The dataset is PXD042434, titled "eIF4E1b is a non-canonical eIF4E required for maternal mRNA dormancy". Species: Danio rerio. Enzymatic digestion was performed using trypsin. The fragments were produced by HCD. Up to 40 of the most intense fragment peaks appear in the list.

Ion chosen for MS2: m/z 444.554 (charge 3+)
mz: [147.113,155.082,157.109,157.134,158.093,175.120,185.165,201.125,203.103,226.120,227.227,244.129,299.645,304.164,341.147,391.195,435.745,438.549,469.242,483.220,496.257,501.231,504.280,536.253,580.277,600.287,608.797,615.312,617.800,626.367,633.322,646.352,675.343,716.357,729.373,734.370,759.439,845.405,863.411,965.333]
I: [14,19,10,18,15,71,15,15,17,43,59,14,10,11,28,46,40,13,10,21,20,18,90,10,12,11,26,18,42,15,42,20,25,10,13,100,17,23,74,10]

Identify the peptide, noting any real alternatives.
1) PGADKETELSER	0.99

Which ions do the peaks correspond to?
734.370,y6
504.280,y4
863.411,y7
175.120,y1
391.195,y3
226.120,b3
633.322,y5
617.800,y11^2
341.147,b4
608.797,y11-H2O^2
845.405,y7-H2O
496.257,y8^2
155.082,b2
615.312,y5-H2O
201.125,int(LS)
158.093,y1-NH3
244.129,y4-NH3^2
438.549,p-H2O^3
580.277,b6-H2O
304.164,y2
469.242,b5
299.645,b6^2
157.109,y1-H2O
716.357,y6-H2O

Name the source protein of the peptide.
Translation initiation factor eIF2B subunit beta (eif2b2, Q6NXC7), residues 2 to 13.